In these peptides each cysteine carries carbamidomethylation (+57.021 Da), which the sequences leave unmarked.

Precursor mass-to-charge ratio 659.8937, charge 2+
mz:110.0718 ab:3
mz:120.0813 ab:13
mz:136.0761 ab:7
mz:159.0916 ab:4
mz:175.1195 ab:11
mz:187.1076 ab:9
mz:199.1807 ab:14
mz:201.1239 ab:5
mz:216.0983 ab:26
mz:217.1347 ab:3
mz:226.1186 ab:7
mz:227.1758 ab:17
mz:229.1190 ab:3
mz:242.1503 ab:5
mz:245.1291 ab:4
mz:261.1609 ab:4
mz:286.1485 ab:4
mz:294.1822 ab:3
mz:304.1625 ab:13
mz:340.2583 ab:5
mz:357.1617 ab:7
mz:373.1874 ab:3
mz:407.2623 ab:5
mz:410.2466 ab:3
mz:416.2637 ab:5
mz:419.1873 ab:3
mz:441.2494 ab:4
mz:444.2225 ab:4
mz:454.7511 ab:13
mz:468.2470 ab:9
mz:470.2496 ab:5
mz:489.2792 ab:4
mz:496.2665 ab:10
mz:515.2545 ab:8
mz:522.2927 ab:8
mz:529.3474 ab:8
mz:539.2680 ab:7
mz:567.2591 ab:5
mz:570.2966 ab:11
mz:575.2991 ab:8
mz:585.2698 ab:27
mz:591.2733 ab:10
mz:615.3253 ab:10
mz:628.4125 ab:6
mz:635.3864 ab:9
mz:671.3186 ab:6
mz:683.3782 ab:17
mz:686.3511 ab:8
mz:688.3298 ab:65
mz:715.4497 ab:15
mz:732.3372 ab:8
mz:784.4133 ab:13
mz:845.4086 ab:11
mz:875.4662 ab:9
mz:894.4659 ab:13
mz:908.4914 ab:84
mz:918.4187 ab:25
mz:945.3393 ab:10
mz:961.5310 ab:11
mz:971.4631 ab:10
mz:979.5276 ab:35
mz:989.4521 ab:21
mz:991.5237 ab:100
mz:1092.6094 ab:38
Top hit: LLIAPQLEFFK
ID confidence: 0.99
Elemental formula: C66H103N13O15
Calculated mass: 1317.7697 Da
Mass error: +2.4 ppm
Bonds covered: 7 of 10
Source protein: Cap-specific mRNA (nucleoside-2'-O-)-methyltransferase 1 (BN1205_052240, V4Z3U7)
Neutral mass: 1317.773 Da
Order taken from the database: P5-Q6, F10-K11
Fragment annotation:
| m/z | ion |
|---|---|
| 120.0813 | imm(F) |
| 199.1807 | a_2 |
| 227.1758 | b_2 |
| 294.1822 | y_2 |
| 340.2583 | b_3 |
| 441.2494 | y_3 |
| 454.7511 | y_7++ |
| 468.2470 | internal PQLE |
| 570.2966 | y_4 |
| 683.3782 | y_5 |
| 908.4914 | y_7 |
| 979.5276 | y_8 |
| 1092.6094 | y_9 |

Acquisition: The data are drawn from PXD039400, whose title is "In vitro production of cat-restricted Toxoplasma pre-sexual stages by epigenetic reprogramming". Organisms in this study: Homo sapiens and Toxoplasma gondii RH. The enzyme used for digestion was trypsin. Measurements were performed with Q Exactive HF as the instrument.